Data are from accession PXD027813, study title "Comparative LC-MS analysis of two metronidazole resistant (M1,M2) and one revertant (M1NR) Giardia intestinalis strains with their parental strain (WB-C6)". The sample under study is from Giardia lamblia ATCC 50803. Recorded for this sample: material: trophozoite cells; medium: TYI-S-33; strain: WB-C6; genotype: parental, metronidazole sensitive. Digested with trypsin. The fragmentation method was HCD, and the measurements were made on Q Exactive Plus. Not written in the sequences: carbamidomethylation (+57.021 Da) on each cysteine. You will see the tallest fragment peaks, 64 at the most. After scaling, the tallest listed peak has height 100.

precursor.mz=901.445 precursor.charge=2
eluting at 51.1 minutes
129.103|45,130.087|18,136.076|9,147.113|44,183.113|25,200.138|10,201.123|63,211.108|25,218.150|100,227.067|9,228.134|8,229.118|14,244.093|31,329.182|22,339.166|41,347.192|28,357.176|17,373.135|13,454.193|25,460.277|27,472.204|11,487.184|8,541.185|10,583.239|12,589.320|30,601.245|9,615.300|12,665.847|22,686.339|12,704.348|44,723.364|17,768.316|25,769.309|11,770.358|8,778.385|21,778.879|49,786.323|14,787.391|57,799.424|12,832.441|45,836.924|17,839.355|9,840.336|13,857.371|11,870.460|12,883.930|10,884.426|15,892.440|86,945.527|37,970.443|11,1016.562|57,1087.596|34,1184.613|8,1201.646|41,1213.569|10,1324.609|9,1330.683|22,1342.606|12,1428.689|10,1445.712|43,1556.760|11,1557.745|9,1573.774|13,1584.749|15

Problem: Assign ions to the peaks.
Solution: y1-H2O+ = 129.103, y1-NH3+ = 130.087, y1+ = 147.113, y2-H2O+ = 200.138, a2+ = 201.123, b2-H2O+ = 211.108, y2+ = 218.150, int VQ = 228.134, b2+ = 229.118, int QD = 244.093, a3+ = 329.182, b3-H2O+ = 339.166, y3+ = 347.192, b3+ = 357.176, int QDE = 373.135, b4-H2O+ = 454.193, y4+ = 460.277, b4+ = 472.204, b5-H2O+ = 583.239, y5+ = 589.320, b5+ = 601.245, y12++ = 665.847, y6-H2O+ = 686.339, y6+ = 704.348, y13++ = 723.364, b7-H2O+ = 768.316, b7-NH3+ = 769.309, y14-H2O++ = 778.385, y14-NH3++ = 778.879, b7+ = 786.323, y14++ = 787.391, y7+ = 832.441, y15++ = 836.924, b8-H2O+ = 839.355, b8-NH3+ = 840.336, b8+ = 857.371, parent-H2O++ = 892.440, y8+ = 945.527, b9+ = 970.443, y9+ = 1016.562, y10+ = 1087.596, y11-NH3+ = 1184.613, y11+ = 1201.646, b11+ = 1213.569, b12-H2O+ = 1324.609, y12+ = 1330.683, b12+ = 1342.606, y13-NH3+ = 1428.689, y13+ = 1445.712, y14-NH3+ = 1556.760, y14+ = 1573.774, b14+ = 1584.749

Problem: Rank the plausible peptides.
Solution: EVQDENAALKDELEAK 99%

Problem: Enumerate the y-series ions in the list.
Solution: y1, y2, y3, y4, y5, y6, y7, y8, y9, y10, y11, y12, y13, y14 and y15.

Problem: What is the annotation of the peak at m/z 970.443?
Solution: m/z 970.443 is b9+: the first 9 residues (EVQDENAAL), charge 1+.